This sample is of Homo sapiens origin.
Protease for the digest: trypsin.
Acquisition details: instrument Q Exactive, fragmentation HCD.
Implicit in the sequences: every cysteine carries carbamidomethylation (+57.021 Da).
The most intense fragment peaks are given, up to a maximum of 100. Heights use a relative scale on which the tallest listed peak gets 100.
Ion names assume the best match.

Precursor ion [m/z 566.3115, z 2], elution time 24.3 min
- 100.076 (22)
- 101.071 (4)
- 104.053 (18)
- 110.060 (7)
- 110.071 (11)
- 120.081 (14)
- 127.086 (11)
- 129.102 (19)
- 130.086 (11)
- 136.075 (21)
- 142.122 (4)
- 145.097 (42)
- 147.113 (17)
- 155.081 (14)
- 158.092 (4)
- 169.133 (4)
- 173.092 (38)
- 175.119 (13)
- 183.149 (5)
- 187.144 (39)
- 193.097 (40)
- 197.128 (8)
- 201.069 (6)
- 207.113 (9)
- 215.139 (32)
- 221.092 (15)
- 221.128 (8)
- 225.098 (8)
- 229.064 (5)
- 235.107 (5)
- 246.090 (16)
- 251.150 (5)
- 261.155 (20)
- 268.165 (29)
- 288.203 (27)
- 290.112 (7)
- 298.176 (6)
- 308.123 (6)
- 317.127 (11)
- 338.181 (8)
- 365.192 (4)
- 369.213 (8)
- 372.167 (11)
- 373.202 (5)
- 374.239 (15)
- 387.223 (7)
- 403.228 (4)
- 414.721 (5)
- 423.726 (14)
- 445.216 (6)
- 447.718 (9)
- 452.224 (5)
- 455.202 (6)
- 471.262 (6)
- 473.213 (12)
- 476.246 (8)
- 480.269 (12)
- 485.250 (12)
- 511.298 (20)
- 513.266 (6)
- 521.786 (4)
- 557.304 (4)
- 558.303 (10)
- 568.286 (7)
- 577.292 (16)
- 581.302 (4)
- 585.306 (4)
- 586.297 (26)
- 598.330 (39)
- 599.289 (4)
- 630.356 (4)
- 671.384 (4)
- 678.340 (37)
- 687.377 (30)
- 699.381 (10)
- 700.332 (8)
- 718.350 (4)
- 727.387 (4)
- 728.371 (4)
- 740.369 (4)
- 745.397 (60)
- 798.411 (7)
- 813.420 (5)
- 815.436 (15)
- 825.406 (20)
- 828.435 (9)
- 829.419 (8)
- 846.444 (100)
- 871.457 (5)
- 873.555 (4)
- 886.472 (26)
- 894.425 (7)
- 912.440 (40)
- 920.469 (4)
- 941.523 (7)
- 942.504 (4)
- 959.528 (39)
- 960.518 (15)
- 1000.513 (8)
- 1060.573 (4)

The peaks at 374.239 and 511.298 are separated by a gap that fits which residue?
A difference of 137.059 is observed; it matches histidine (H), residue mass 137.059.

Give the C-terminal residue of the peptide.
Lysine [K].

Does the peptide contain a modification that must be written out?
Nope.

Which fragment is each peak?
846.444 (y7) | 745.397 (y6) | 145.097 (a2) | 598.330 (y5) | 187.144 (internal TL-CO) | 959.528 (y8) | 173.092 (b2) | 215.139 (internal TL) | 268.165 (b3-H2O) | 511.298 (y4) | 261.155 (y2) | 129.102 (y1-H2O) | 147.113 (y1) | 374.239 (y3) | 155.081 (b2-H2O) | 423.726 (y7++) | 120.081 (F immonium) | 473.213 (internal TFSH) | 480.269 (y8++) | 485.250 (internal FSHL) | 130.086 (y1-NH3) | 372.167 (internal FSH) | 110.071 (H immonium) | 828.435 (y7-H2O) | 207.113 (internal FS-CO) | 369.213 (b4-H2O) | 829.419 (y7-NH3) | 225.098 (internal SH) | 338.181 (internal SHL) | 197.128 (internal TL-H2O) | 387.223 (b4) | 941.523 (y8-H2O) | 471.262 (y8-H2O++) | 251.150 (internal HL) | 373.202 (y6++) | 452.224 (internal SHLN) | 414.721 (y7-H2O++) | 235.107 (internal FS) | 727.387 (y6-H2O) | 942.504 (y8-NH3) | 740.369 (b7-H2O) | 581.302 (y5-NH3) | 521.786 (y9-H2O++) | 1060.573 (y9) | 557.304 (prec-H2O++) | 728.371 (y6-NH3) | 365.192 (internal HLN)

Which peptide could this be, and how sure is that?
ATLTFSHLNK
P(correct): 0.99

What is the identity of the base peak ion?
The ion y7 gives the peak at m/z 846.444; it corresponds to the last 7 residues (TFSHLNK), charge 1+.